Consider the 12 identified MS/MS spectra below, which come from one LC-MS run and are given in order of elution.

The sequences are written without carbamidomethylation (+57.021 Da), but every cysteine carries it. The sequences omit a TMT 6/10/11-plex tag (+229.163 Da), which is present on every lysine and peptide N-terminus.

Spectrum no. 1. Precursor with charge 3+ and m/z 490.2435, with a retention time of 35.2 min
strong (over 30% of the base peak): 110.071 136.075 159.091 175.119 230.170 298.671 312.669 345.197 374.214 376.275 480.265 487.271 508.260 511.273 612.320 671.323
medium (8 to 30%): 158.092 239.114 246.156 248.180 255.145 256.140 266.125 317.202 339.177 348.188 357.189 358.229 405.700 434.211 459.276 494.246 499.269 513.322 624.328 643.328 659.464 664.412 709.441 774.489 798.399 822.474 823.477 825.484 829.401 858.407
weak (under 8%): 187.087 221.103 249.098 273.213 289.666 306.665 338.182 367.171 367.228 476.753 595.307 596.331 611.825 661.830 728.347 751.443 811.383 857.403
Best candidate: DYYWTHQAR
Estimated probability: 99%
Peak annotations:
* 110.071 = immonium H
* 136.075 = immonium Y
* 158.092 = y1-NH3+
* 159.091 = immonium W
* 175.119 = y1+
* 221.103 = int(TH-H2O)
* 230.170 = tag ion
* 239.114 = int(TH)
* 246.156 = y2+
* 256.140 = y4++
* 266.125 = int(HQ)
* 306.665 = y5++
* 317.202 = a1+
* 345.197 = b1+
* 357.189 = y3-NH3+
* 367.171 = int(THQ)
* 374.214 = y3+
* 480.265 = a2+
* 494.246 = y4-NH3+
* 508.260 = b2+
* 511.273 = y4+
* 612.320 = y5+
* 643.328 = a3+
* 671.323 = b3+
* 798.399 = y6+
* 857.403 = b4+

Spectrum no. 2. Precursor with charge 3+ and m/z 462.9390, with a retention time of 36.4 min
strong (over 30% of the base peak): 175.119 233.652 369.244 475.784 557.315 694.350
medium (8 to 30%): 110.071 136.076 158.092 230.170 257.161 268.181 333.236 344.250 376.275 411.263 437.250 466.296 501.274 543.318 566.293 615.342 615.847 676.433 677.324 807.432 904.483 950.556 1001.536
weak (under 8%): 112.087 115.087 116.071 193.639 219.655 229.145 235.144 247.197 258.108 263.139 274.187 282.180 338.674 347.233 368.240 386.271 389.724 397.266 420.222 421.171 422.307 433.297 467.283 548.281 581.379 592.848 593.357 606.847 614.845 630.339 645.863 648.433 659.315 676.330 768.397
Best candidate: RPPLQEYVR
Estimated probability: 99%
Peak annotations:
* 112.087 = immonium R-NH3
* 136.076 = immonium Y
* 158.092 = y1-NH3+
* 175.119 = y1+
* 193.639 = b1++
* 230.170 = tag ion
* 233.652 = b2-NH3++
* 235.144 = int(YV-CO)
* 257.161 = y2-NH3+
* 258.108 = int(QE)
* 263.139 = int(YV)
* 274.187 = y2+
* 282.180 = b3-NH3++
* 338.674 = y5-H2O++
* 347.233 = b4++
* 386.271 = b1+
* 411.263 = b5++
* 420.222 = y3-NH3+
* 421.171 = int(QEY)
* 437.250 = y3+
* 466.296 = b2-NH3+
* 475.784 = b6++
* 501.274 = y8++
* 548.281 = y4-H2O+
* 557.315 = b7++
* 566.293 = y4+
* 606.847 = b8++
* 676.433 = b4-NH3+
* 677.324 = y5-NH3+
* 694.350 = y5+
* 807.432 = y6+
* 904.483 = y7+
* 950.556 = b6+
* 1001.536 = y8+

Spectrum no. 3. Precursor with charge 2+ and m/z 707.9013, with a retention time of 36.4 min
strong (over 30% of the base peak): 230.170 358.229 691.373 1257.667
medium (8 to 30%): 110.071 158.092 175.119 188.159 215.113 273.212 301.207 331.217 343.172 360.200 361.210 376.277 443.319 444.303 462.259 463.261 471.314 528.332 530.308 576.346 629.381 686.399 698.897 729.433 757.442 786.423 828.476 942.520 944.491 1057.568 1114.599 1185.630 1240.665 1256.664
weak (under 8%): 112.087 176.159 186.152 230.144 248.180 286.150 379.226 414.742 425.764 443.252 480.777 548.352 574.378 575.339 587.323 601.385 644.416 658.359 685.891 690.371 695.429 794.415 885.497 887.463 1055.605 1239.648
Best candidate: AGLGTGAAGGIGAGR
Estimated probability: 99%
Peak annotations:
* 112.087 = immonium R-NH3
* 158.092 = y1-NH3+
* 175.119 = y1+
* 215.113 = y2-NH3+
* 230.170 = tag ion
* 273.212 = a1+
* 286.150 = y3-NH3+
* 301.207 = b1+
* 343.172 = y4-NH3+
* 358.229 = b2+
* 360.200 = y4+
* 443.319 = a3+
* 471.314 = b3+
* 528.332 = b4+
* 530.308 = y6+
* 587.323 = y7+
* 601.385 = a5+
* 629.381 = b5+
* 658.359 = y8+
* 686.399 = b6+
* 698.897 = p-H2O++
* 757.442 = b7+
* 786.423 = y10+
* 828.476 = b8+
* 885.497 = b9+
* 887.463 = y11+
* 942.520 = b10+
* 944.491 = y12+
* 1055.605 = b11+
* 1057.568 = y13+
* 1114.599 = y14+
* 1240.665 = b14+

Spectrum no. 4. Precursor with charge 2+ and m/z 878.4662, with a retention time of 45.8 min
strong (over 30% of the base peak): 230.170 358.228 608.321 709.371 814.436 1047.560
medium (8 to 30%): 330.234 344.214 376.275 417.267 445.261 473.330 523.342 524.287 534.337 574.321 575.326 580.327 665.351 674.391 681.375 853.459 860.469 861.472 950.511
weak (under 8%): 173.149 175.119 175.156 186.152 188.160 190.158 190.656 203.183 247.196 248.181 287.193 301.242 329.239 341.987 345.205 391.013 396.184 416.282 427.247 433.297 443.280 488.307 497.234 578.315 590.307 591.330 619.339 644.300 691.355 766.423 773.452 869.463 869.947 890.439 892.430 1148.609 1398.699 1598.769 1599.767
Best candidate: QSYTPPSNEFK
Estimated probability: 99%
Peak annotations:
* 230.170 = tag ion
* 330.234 = a1+
* 358.228 = b1+
* 376.275 = y1+
* 396.184 = int(PPSN)
* 417.267 = a2+
* 427.247 = b2-H2O+
* 445.261 = b2+
* 523.342 = y2+
* 524.287 = y7++
* 580.327 = a3+
* 590.307 = b3-H2O+
* 608.321 = b3+
* 681.375 = a4+
* 691.355 = b4-H2O+
* 709.371 = b4+
* 766.423 = y4+
* 853.459 = y5+
* 869.463 = p-H2O++
* 869.947 = p-NH3++
* 950.511 = y6+
* 1047.560 = y7+
* 1148.609 = y8+
* 1398.699 = y10+

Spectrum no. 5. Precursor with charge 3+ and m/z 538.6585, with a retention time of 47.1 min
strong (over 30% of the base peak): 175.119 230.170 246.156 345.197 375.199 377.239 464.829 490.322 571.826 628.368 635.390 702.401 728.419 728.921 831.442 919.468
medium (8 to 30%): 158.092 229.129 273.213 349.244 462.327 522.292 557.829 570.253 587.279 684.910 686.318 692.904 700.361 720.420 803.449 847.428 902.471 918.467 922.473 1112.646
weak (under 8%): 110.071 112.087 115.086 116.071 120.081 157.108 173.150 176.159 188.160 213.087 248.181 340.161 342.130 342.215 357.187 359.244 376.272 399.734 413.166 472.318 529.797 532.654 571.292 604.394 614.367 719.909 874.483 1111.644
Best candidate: DPEDKVILAR
Estimated probability: 99%
Peak annotations:
* 112.087 = immonium R-NH3
* 157.108 = y1-H2O+
* 158.092 = y1-NH3+
* 175.119 = y1+
* 229.129 = y2-NH3+
* 230.170 = tag ion
* 246.156 = y2+
* 342.130 = int(PED)
* 342.215 = y3-NH3+
* 345.197 = b1+
* 359.244 = y3+
* 464.829 = y6++
* 522.292 = b5++
* 532.654 = p-H2O+++
* 571.292 = b3+
* 571.826 = b6++
* 628.368 = b7++
* 635.390 = y9++
* 684.910 = b8++
* 686.318 = b4+

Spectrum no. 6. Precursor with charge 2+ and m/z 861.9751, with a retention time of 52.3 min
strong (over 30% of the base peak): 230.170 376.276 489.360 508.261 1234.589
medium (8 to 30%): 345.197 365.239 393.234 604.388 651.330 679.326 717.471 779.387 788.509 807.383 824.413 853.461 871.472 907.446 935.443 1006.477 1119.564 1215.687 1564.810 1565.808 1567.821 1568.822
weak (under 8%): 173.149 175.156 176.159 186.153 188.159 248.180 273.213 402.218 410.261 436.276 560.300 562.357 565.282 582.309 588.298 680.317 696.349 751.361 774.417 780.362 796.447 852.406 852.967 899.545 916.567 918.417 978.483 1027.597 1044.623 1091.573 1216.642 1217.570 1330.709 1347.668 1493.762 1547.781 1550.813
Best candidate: YDGNQQALDLK
Estimated probability: 99%
Peak annotations:
* 230.170 = tag ion
* 365.239 = a1+
* 376.276 = y1+
* 393.234 = b1+
* 489.360 = y2+
* 508.261 = b2+
* 565.282 = b3+
* 604.388 = y3+
* 651.330 = a4+
* 679.326 = b4+
* 717.471 = y4+
* 779.387 = a5+
* 788.509 = y5+
* 807.383 = b5+
* 852.967 = p-H2O++
* 853.461 = p-NH3++
* 899.545 = y6-NH3+
* 907.446 = a6+
* 916.567 = y6+
* 918.417 = b6-NH3+
* 935.443 = b6+
* 978.483 = a7+
* 1006.477 = b7+
* 1027.597 = y7-NH3+
* 1044.623 = y7+
* 1091.573 = a8+
* 1119.564 = b8+
* 1215.687 = y9+
* 1217.570 = b9-NH3+
* 1234.589 = b9+
* 1330.709 = y10+
* 1347.668 = b10+

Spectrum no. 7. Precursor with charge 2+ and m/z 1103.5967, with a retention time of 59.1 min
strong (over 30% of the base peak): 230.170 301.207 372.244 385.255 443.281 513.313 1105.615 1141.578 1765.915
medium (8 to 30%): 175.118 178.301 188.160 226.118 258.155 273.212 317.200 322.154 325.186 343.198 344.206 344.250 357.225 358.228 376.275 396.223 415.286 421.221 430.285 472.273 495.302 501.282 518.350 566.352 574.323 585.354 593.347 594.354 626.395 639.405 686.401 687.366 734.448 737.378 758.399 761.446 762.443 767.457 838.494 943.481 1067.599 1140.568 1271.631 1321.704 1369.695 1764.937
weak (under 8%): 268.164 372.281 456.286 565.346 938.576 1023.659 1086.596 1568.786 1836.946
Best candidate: AAAPVQAVEPTPASPWTQR
Estimated probability: 99%
Peak annotations:
* 175.118 = y1+
* 230.170 = tag ion
* 268.164 = int(APV)
* 273.212 = a1+
* 301.207 = b1+
* 325.186 = int(PVQ)
* 344.250 = a2+
* 372.244 = b2+
* 396.223 = int(APVQ)
* 415.286 = a3+
* 443.281 = b3+
* 639.405 = b5+
* 687.366 = y5+
* 767.457 = b6+
* 838.494 = b7+
* 1140.568 = y10+

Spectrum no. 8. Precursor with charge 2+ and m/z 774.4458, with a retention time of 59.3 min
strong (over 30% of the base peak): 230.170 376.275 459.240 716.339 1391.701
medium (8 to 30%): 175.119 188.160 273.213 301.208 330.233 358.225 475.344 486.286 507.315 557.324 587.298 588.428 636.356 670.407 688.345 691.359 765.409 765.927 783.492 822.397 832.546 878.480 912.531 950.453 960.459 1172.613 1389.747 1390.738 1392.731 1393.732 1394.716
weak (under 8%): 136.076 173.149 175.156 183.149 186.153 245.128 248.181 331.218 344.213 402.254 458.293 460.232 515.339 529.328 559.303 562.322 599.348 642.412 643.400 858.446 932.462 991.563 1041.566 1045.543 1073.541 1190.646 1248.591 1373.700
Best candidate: QQAILEEMK
Estimated probability: 99%
Peak annotations:
* 230.170 = tag ion
* 330.233 = a1+
* 358.225 = b1+
* 376.275 = y1+
* 458.293 = a2+
* 486.286 = b2+
* 507.315 = y2+
* 529.328 = a3+
* 557.324 = b3+
* 636.356 = y3+
* 642.412 = a4+
* 670.407 = b4+
* 765.409 = y4+
* 765.927 = p-NH3++
* 783.492 = b5+
* 878.480 = y5+
* 912.531 = b6+
* 991.563 = y6+
* 1041.566 = b7+
* 1172.613 = b8+
* 1190.646 = y8+

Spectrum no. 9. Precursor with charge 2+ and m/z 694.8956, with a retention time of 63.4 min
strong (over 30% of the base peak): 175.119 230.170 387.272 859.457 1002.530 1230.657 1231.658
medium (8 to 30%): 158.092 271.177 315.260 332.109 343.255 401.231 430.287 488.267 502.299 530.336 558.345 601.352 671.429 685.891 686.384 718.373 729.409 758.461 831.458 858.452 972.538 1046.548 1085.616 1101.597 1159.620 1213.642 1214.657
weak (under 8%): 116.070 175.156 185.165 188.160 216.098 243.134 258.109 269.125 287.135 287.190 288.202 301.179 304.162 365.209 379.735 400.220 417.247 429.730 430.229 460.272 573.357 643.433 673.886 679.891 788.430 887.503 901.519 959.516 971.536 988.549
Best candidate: LSQISEDVIR
Estimated probability: 90%
Peak annotations:
* 158.092 = y1-NH3+
* 175.119 = y1+
* 216.098 = int(SQ)
* 230.170 = tag ion
* 271.177 = y2-NH3+
* 288.202 = y2+
* 315.260 = a1+
* 332.109 = int(SED)
* 343.255 = b1+
* 387.272 = y3+
* 430.287 = b2+
* 502.299 = y4+
* 558.345 = b3+
* 643.433 = a4+
* 671.429 = b4+
* 685.891 = p-H2O++
* 686.384 = p-NH3++
* 718.373 = y6+
* 758.461 = b5+
* 831.458 = y7+
* 887.503 = b6+
* 959.516 = y8+
* 1002.530 = b7+
* 1046.548 = y9+
* 1101.597 = b8+
Further peaks fit a co-eluting peptide: GNSLQEILER, 2+, precursor 694.39. Ions: y2+ 304.162, y3+ 417.247, b3+ 488.267, b4+ 601.352, b5+ 729.409, b6+ 858.452, b7+ 971.536

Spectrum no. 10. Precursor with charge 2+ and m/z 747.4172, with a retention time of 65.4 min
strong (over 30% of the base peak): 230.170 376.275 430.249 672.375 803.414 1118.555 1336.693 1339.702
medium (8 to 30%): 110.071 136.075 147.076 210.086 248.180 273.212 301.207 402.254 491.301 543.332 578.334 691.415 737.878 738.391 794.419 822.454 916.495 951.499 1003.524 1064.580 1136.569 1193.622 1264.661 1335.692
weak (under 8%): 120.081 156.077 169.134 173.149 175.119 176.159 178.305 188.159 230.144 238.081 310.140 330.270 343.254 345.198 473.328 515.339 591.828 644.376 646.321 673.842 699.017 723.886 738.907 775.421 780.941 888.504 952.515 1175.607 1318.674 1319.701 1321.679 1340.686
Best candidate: AELEMLSDK
Estimated probability: 99%
Peak annotations:
* 230.170 = tag ion
* 273.212 = a1+
* 301.207 = b1+
* 376.275 = y1+
* 402.254 = a2+
* 430.249 = b2+
* 491.301 = y2+
* 515.339 = a3+
* 543.332 = b3+
* 578.334 = y3+
* 644.376 = a4+
* 672.375 = b4+
* 691.415 = y4+
* 738.907 = p-NH3++
* 775.421 = a5+
* 803.414 = b5+
* 822.454 = y5+
* 888.504 = a6+
* 916.495 = b6+
* 951.499 = y6+
* 1003.524 = b7+
* 1064.580 = y7+
* 1118.555 = b8+
* 1175.607 = y8-H2O+
* 1193.622 = y8+

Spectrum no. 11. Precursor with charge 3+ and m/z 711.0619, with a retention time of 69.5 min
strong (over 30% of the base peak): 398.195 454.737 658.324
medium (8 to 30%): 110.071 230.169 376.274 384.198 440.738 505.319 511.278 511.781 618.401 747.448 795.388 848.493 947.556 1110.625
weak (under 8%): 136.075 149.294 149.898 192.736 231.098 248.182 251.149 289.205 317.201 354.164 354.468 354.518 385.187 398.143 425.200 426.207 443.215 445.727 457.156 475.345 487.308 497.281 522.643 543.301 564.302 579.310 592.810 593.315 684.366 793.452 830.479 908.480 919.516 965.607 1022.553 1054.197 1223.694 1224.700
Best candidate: SPEDHLIYVTELEK
Estimated probability: 99%
Peak annotations:
* 110.071 = immonium H
* 136.075 = immonium Y
* 230.169 = tag ion
* 231.098 = int(TE)
* 251.149 = int(HL)
* 289.205 = a1+
* 317.201 = b1+
* 376.274 = y1+
* 398.195 = b5++
* 445.727 = b6-H2O++
* 454.737 = b6++
* 487.308 = y2-H2O+
* 505.319 = y2+
* 511.278 = b7++
* 511.781 = b7++ M+1
* 543.301 = b3+
* 592.810 = b8++
* 593.315 = b8++ M+1
* 618.401 = y3+
* 658.324 = b4+
* 747.448 = y4+
* 795.388 = b5+
* 830.479 = y5-H2O+
* 848.493 = y5+
* 947.556 = y6+
* 1110.625 = y7+
* 1223.694 = y8+

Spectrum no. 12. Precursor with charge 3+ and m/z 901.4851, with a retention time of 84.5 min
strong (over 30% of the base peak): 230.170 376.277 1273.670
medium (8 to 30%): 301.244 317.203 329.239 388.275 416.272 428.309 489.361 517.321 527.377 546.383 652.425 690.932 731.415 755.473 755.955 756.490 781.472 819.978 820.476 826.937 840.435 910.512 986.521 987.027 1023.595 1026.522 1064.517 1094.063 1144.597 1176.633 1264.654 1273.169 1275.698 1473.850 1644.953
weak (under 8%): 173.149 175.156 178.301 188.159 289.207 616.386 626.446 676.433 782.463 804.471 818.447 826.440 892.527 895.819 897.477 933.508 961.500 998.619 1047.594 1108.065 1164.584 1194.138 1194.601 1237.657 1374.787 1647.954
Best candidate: SVTVDSMDEEKIEEYLK
Estimated probability: 99%
Peak annotations:
* 230.170 = tag ion
* 289.207 = a1+
* 317.203 = b1+
* 376.277 = y1+
* 388.275 = a2+
* 416.272 = b2+
* 489.361 = y2+
* 517.321 = b3+
* 616.386 = b4+
* 652.425 = y3+
* 690.932 = y7++
* 731.415 = b5+
* 781.472 = y4+
* 818.447 = b6+
* 819.978 = y9++
* 820.476 = y9++ M+1
* 840.435 = b11++
* 895.819 = p-NH3+++
* 910.512 = y5+
* 961.500 = b13++
* 986.521 = y12++
* 987.027 = y12++ M+1
* 1023.595 = y6+
* 1064.517 = b8+

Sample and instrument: The study's record names Homo sapiens and Mus musculus. Sample conditions: method: TMT isobaric labelling, high pH reversed-phase fractionation, nanoLC-MS/MS DDA; fraction: fraction 10. Protein cleavage by trypsin. Fragmented using HCD.